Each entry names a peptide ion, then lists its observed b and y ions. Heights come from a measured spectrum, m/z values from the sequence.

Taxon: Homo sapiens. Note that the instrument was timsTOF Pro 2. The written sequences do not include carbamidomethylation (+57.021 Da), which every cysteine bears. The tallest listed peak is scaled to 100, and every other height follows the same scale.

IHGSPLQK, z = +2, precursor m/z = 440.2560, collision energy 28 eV
251.150  71 b2
308.172  63 b3
395.204  52 b4
485.308  48 y4
492.257  72 b5
572.340  100 y5
605.341  32 b6
629.362  50 y6
733.399  54 b7
766.421  30 y7

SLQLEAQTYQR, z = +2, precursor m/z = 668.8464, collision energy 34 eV
303.178  100 y2
329.182  98 b3
466.241  78 y3
567.289  51 y4
571.309  55 b5
642.346  87 b6
695.347  81 y5
766.384  70 y6
770.404  80 b7
895.427  50 y7
1008.511  40 y8
1136.569  71 y9

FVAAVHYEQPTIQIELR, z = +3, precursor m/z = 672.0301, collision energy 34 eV
417.246  74 y3
485.290  95 y8 2+
523.259  89 b9 2+
530.330  49 y4
625.346  74 b6
658.388  66 y5
763.902  98 y12 2+
771.472  51 y6
884.473  100 y15 2+
934.007  63 y16 2+
969.573  49 y8
1045.510  36 b9
1389.737  23 y11

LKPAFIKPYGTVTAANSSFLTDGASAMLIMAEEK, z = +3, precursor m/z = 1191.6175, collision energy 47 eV
405.198  68 y3
476.235  63 y4
607.276  51 y5
720.360  100 y6
798.524  54 b7
833.444  52 y7
924.007  56 b18 2+
964.484  46 y8
997.541  78 b19 2+
1035.521  42 y9
1054.083  65 b20 2+
1079.014  59 y21 2+
1122.553  35 y10
1162.120  60 b22 2+
1190.631  57 b23 2+
1193.590  48 y11
1226.150  21 b24 2+
1250.612  9 y12
1305.184  42 b26 2+
1427.246  33 b28 2+
1466.687  12 y14
1483.788  67 b29 2+
1666.333  84 y32 2+

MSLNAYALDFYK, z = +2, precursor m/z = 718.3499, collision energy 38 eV
332.164  51 b3
446.207  41 b4
457.245  57 y3
572.271  56 y4
680.307  45 b6
685.356  39 y5
756.393  100 y6
864.428  56 b8
919.456  31 y7
990.493  30 y8
1104.536  85 y9
1217.620  47 y10

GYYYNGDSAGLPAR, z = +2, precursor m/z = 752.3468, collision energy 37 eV
343.209  63 y3
384.155  30 b3
456.293  34 y4
513.314  48 y5
547.219  37 b4
584.352  46 y6
661.262  20 b5
671.383  36 y7
718.283  39 b6
786.410  100 y8
843.432  46 y9
920.342  43 b8
957.475  31 y10
1120.538  36 y11
1161.485  44 b11
1283.601  30 y12

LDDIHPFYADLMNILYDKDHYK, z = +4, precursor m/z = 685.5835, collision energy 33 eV
447.235  65 y3
457.229  100 b4
541.269  84 y8 2+
594.272  76 b10 2+
594.288  33 b5
654.833  97 y10 2+
720.353  76 y11 2+
773.356  68 b13 2+
776.895  93 y12 2+
805.384  43 y6
838.409  73 b7
951.459  72 y15 2+
968.447  65 y7
1001.473  51 b8
1025.485  40 b17 2+
1073.519  48 y17 2+
1081.531  17 y8
1187.537  43 b10
1194.615  84 y9
1300.621  49 b11

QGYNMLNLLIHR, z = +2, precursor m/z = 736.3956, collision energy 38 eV
312.178  54 y2
349.151  52 b3
425.262  34 y3
463.194  53 b4
538.346  100 y4
594.234  28 b5
651.430  59 y5
707.318  47 b6
765.473  90 y6
821.361  32 b7
878.557  84 y7
1009.598  42 y8
1047.529  9 b9
1123.641  64 y9
1286.704  22 y10
1343.725  4 y11

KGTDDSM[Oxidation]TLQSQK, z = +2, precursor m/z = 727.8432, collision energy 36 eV
751.293  79 b7
851.429  100 y7
852.340  58 b8
965.424  25 b9
1053.488  36 y9
1093.483  30 b10
1326.584  80 y12

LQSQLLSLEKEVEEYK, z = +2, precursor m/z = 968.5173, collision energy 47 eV
439.219  17 y3
570.325  100 b5
667.330  69 y5
683.409  29 b6
924.467  68 y7
1012.567  18 b9
1140.662  56 b10
1166.594  61 y9
1253.626  48 y10
1366.710  75 y11
1368.773  84 b12
1479.794  54 y12
1497.816  50 b13
1607.853  17 y13
1626.859  36 b14
1694.885  83 y14

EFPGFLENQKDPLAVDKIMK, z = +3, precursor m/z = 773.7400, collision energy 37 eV
374.171  23 b3
507.804  73 y9 2+
629.365  12 y11 2+
634.359  33 y5
691.345  15 b6
693.395  27 y12 2+
733.428  45 y6
750.416  44 y13 2+
804.465  29 y7
814.937  21 y14 2+
843.430  33 b15 2+
871.479  31 y15 2+
917.549  23 y8
934.430  58 b8
964.991  5 b17 2+
973.524  32 y17 2+
1014.602  2 y9
1022.051  100 y18 2+
1062.489  18 b9
1129.629  7 y10
1257.724  14 y11

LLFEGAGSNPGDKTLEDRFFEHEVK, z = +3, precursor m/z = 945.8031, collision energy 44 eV
503.286  83 b4
512.283  80 y4
839.433  97 y13 2+
973.984  100 y16 2+
1103.032  73 y19 2+
1138.551  92 y20 2+
1162.563  24 b21 2+
1167.062  59 y21 2+
1231.583  52 y22 2+
1295.614  43 b23 2+
1305.117  66 y23 2+